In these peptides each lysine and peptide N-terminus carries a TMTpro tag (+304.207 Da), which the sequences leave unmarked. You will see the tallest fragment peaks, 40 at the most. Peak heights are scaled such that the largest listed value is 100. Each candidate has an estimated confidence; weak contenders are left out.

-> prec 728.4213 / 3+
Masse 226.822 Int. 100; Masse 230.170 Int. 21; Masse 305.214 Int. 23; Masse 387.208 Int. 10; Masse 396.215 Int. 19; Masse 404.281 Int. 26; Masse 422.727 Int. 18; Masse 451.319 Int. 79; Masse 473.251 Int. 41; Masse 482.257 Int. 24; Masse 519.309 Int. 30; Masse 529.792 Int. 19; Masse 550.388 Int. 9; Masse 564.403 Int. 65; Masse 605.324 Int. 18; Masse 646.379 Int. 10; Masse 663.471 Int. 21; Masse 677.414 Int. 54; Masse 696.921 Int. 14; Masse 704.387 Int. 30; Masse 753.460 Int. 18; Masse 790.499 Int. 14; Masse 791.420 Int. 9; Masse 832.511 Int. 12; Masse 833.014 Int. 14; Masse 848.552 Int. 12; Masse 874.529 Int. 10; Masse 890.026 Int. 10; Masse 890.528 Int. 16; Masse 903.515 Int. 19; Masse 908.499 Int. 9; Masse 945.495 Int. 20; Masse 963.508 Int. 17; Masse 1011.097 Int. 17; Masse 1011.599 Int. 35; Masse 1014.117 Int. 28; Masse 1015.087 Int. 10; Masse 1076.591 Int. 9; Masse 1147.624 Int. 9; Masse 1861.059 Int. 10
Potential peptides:
* GQDVSATLATSGQVLK (prob. 0.99)
Modifications: only the fixed ones
Calculated mass: 2182.2454 Da
Error: -1.5 ppm
Explained intensity: 35%
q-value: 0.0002
Residues whose order the peaks leave open: G1-D3, A6-T7, T10-S11, G12-Q13
Peak labels: {"451.319": "y1", "564.403": "y2", "704.387": "b4", "305.214": "tag ion", "663.471": "y3", "945.495": "b7-H2O", "605.324": "b3", "963.508": "b7", "696.921": "y11(2+)", "848.552": "y5", "1076.591": "b8", "1147.624": "b9", "791.420": "b5"}

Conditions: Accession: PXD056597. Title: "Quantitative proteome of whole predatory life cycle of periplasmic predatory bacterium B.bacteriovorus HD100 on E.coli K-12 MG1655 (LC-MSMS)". organism=Bdellovibrio bacteriovorus HD100. Experimental condition: strain: HD100 and K-12 MG1655; material: cell pellet; genotype: wild type; medium: Ca/HEPES buffer. Cleaved with trypsin. The instrument used was Orbitrap Fusion Lumos.